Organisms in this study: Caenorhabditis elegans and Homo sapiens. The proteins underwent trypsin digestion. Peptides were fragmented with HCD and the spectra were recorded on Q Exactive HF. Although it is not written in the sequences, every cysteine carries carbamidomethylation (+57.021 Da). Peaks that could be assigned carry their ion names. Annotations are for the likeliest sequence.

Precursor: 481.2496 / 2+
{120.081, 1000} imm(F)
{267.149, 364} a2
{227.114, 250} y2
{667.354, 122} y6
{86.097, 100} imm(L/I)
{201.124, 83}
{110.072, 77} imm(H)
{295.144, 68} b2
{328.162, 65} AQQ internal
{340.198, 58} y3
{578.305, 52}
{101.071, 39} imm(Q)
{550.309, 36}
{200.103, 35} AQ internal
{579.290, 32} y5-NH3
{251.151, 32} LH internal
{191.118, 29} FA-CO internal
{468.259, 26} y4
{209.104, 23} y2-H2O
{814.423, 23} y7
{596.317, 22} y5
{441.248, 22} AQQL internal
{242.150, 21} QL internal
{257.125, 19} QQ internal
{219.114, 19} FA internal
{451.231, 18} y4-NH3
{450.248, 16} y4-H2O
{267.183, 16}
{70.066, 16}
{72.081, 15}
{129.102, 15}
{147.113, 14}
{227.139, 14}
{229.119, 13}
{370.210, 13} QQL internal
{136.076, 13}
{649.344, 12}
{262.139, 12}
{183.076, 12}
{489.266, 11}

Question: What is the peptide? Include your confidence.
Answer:
1. FFAQQLHA | very strong, 99%

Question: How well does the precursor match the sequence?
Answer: +3.0 ppm, based on a calculated m/z of 481.2482.

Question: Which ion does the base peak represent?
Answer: The peak at m/z 120.081 is the ion imm(F), which here means the immonium ion of phenylalanine.

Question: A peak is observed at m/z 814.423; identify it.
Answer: m/z 814.423 is due to y7, that is, the last 7 residues (FAQQLHA), charge 1+.